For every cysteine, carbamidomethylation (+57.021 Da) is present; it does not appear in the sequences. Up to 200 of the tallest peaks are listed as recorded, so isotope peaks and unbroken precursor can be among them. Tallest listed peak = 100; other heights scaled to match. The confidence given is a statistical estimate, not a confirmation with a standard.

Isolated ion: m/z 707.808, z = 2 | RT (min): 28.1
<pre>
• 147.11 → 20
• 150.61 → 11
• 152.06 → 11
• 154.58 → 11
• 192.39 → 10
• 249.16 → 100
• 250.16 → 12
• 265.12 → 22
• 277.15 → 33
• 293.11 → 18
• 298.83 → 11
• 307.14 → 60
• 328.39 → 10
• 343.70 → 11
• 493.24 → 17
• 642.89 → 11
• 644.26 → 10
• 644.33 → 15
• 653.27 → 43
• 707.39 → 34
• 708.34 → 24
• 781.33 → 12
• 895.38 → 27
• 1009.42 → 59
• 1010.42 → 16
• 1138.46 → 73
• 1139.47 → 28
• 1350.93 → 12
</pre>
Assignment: IYENNQCSVCK [confident]
Modifications: only the fixed ones
Calculated mass: 1413.6017 Da
Explained intensity: 64%
Protein match: Tyrosine kinase, putative (EHI_068160, C4LU09)
Species: Entamoeba histolytica
Order not fixed by the main ion series: I1-Y2, E3-N4, S8-V9
Annotated peaks:
147.11 → y1
307.14 → y2
493.24 → y4
653.27 → y5
781.33 → y6
895.38 → y7
1138.46 → y9
277.15 → b2
249.16 → a2
265.12 → int. YE-CO
293.11 → int. YE
250.16 → a2 isotope
1139.47 → y9 isotope

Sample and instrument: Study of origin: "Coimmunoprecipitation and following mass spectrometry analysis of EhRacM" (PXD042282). The sample derives from Entamoeba histolytica HM-1:IMSS. Digested with trypsin. Run on Orbitrap Fusion Lumos.